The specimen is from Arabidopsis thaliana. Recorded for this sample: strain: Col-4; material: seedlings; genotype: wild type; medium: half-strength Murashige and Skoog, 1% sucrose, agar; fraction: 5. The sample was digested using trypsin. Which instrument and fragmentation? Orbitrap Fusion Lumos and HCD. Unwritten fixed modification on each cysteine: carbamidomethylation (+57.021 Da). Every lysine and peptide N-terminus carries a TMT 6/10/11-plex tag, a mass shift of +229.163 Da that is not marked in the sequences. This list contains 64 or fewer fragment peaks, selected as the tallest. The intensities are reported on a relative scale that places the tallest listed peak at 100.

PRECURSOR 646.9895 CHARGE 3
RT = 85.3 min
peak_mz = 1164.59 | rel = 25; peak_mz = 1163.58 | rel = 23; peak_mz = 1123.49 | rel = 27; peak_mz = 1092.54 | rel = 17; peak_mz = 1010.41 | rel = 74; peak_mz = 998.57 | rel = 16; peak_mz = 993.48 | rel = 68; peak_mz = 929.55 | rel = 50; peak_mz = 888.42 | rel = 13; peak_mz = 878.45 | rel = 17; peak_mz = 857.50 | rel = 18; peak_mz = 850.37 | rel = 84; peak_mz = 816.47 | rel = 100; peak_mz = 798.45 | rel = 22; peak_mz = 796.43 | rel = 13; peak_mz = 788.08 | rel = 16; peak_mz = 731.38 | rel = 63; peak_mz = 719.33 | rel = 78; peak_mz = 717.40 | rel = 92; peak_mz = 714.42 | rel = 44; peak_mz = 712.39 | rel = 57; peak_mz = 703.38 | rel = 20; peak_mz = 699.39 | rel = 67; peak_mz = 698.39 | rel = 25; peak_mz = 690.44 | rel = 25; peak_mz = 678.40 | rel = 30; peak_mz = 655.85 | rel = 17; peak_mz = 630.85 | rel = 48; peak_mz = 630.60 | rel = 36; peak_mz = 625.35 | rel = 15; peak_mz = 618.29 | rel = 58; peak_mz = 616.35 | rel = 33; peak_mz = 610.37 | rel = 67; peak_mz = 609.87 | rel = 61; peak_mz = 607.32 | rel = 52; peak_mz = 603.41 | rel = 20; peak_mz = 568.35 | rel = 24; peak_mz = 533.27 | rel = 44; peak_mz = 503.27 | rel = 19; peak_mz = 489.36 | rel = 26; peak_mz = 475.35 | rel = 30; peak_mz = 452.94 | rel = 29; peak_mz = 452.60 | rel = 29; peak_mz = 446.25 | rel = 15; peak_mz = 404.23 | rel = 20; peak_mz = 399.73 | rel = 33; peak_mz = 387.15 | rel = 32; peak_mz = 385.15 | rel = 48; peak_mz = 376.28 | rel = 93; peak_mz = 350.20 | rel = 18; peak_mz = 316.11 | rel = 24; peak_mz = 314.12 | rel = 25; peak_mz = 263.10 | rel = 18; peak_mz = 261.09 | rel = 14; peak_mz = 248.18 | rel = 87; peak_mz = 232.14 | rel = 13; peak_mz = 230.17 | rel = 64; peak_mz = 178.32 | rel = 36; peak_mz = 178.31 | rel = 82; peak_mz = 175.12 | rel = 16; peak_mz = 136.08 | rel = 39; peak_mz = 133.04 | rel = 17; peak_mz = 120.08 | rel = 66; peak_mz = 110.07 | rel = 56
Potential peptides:
- TDGLTVLCMADETAGR	99%
Precursor error: +4.0 ppm
Bond coverage: 12 of 15
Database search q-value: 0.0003
Residues the ladder does not order: T1-D2, A10-D11, T13-A14
Labelled peaks:
peak_mz = 1164.59 | rel = 25 | ann = ?; peak_mz = 1163.58 | rel = 23 | ann = ?; peak_mz = 1123.49 | rel = 27 | ann = y10; peak_mz = 1092.54 | rel = 17 | ann = ?; peak_mz = 1010.41 | rel = 74 | ann = y9; peak_mz = 998.57 | rel = 16 | ann = ?; peak_mz = 993.48 | rel = 68 | ann = ?; peak_mz = 929.55 | rel = 50 | ann = b7; peak_mz = 888.42 | rel = 13 | ann = ?; peak_mz = 878.45 | rel = 17 | ann = ?; peak_mz = 857.50 | rel = 18 | ann = ?; peak_mz = 850.37 | rel = 84 | ann = y8; peak_mz = 816.47 | rel = 100 | ann = b6; peak_mz = 798.45 | rel = 22 | ann = b6-H2O; peak_mz = 796.43 | rel = 13 | ann = ?; peak_mz = 788.08 | rel = 16 | ann = ?; peak_mz = 731.38 | rel = 63 | ann = ?; peak_mz = 719.33 | rel = 78 | ann = y7; peak_mz = 717.40 | rel = 92 | ann = b5; peak_mz = 714.42 | rel = 44 | ann = ?; peak_mz = 712.39 | rel = 57 | ann = ?; peak_mz = 703.38 | rel = 20 | ann = ?; peak_mz = 699.39 | rel = 67 | ann = b5-H2O; peak_mz = 698.39 | rel = 25 | ann = ?; peak_mz = 690.44 | rel = 25 | ann = ?; peak_mz = 678.40 | rel = 30 | ann = ?; peak_mz = 655.85 | rel = 17 | ann = ?; peak_mz = 630.85 | rel = 48 | ann = ?; peak_mz = 630.60 | rel = 36 | ann = ?; peak_mz = 625.35 | rel = 15 | ann = ?; peak_mz = 618.29 | rel = 58 | ann = ?; peak_mz = 616.35 | rel = 33 | ann = b4; peak_mz = 610.37 | rel = 67 | ann = ?; peak_mz = 609.87 | rel = 61 | ann = ?; peak_mz = 607.32 | rel = 52 | ann = ?; peak_mz = 603.41 | rel = 20 | ann = ?; peak_mz = 568.35 | rel = 24 | ann = ?; peak_mz = 533.27 | rel = 44 | ann = y5; peak_mz = 503.27 | rel = 19 | ann = b3; peak_mz = 489.36 | rel = 26 | ann = ?; peak_mz = 475.35 | rel = 30 | ann = ?; peak_mz = 452.94 | rel = 29 | ann = ?; peak_mz = 452.60 | rel = 29 | ann = ?; peak_mz = 446.25 | rel = 15 | ann = b2; peak_mz = 404.23 | rel = 20 | ann = y4; peak_mz = 399.73 | rel = 33 | ann = ?; peak_mz = 387.15 | rel = 32 | ann = ?; peak_mz = 385.15 | rel = 48 | ann = ?; peak_mz = 376.28 | rel = 93 | ann = ?; peak_mz = 350.20 | rel = 18 | ann = ?; peak_mz = 316.11 | rel = 24 | ann = int. ADE; peak_mz = 314.12 | rel = 25 | ann = ?; peak_mz = 263.10 | rel = 18 | ann = ?; peak_mz = 261.09 | rel = 14 | ann = ?; peak_mz = 248.18 | rel = 87 | ann = ?; peak_mz = 232.14 | rel = 13 | ann = y2; peak_mz = 230.17 | rel = 64 | ann = intact tag; peak_mz = 178.32 | rel = 36 | ann = ?; peak_mz = 178.31 | rel = 82 | ann = ?; peak_mz = 175.12 | rel = 16 | ann = y1; peak_mz = 136.08 | rel = 39 | ann = ?; peak_mz = 133.04 | rel = 17 | ann = Imm-C(cam); peak_mz = 120.08 | rel = 66 | ann = ?; peak_mz = 110.07 | rel = 56 | ann = ?